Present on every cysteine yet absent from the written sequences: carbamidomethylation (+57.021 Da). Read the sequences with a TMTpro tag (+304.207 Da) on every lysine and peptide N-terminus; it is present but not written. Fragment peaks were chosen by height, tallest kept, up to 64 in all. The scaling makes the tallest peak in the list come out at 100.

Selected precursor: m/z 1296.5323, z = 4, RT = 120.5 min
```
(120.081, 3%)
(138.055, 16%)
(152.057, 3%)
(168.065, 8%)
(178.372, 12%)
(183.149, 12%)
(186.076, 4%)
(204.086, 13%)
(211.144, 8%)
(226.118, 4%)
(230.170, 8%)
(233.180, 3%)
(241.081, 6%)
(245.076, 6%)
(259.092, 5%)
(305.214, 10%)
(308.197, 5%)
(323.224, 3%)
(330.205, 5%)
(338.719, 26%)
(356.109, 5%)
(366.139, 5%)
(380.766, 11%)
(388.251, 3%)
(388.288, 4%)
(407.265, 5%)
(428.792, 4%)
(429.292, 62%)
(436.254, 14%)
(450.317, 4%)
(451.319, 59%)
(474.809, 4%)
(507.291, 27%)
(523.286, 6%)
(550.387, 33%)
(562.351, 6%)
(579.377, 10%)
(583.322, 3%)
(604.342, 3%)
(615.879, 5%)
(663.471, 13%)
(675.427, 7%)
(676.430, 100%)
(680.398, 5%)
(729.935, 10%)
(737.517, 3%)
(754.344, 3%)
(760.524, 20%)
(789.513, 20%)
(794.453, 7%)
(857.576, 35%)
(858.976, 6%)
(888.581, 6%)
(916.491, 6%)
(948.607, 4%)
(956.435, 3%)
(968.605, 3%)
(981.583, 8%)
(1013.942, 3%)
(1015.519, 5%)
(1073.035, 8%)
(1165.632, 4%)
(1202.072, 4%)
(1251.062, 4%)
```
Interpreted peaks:
451.319,y1 +K
579.377,y2 +Q
676.430,y3 +P
338.719,y3++
789.513,y4 +I
888.581,y5 +V
436.254,b1 +M
507.291,b2 +A
604.342,b3 +P
615.879,b6++ +PPK
680.398,b7++ +E
729.935,b8++ +V
794.453,b9++ +E
858.976,b10++ +E
916.491,b11++ +D
1251.062,b16++
562.351,y2-NH3
330.205,y3-NH3++
1015.519,b13-H3PO4++
1073.035,b14-H3PO4++
1202.072,b16-H3PO4++
183.149,IP-CO internal
211.144,IP internal
226.118,PQ internal
241.081,EE-H2O internal
245.076,ED internal
259.092,EE internal
305.214,intact tag
Call: MAPPPKEVEEDS[+79.9663]EDEEM[+15.9949]S[+79.9663]EDEDDS[+79.9663]S[+79.9663]GEEEVVIPQK
Confidence: 95%
Chemical formula: C184[13C]21H327N41[15N]6O95P4S2; Calculated monoisotopic mass: 5182.1120 Da; Mass error: -2.3 ppm; Matched intensity: 54%; Source protein: Nucleolin (Ncl, P09405); Position in protein: 17-51; Protein's organism: Mus musculus; Precursor neutral mass: 5182.100 Da; Residues whose order the peaks leave open: P4-K6, S12-E16, M17-V30

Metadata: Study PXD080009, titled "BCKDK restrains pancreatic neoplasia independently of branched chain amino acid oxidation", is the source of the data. The sample under study is from Mus musculus. The sample: material: pancreas tissue; extract: phosphopeptide enrichment (Fe-NTA). Proteins were proteolysed with trypsin. The fragmentation method was HCD, and the measurements were made on Orbitrap Fusion Lumos.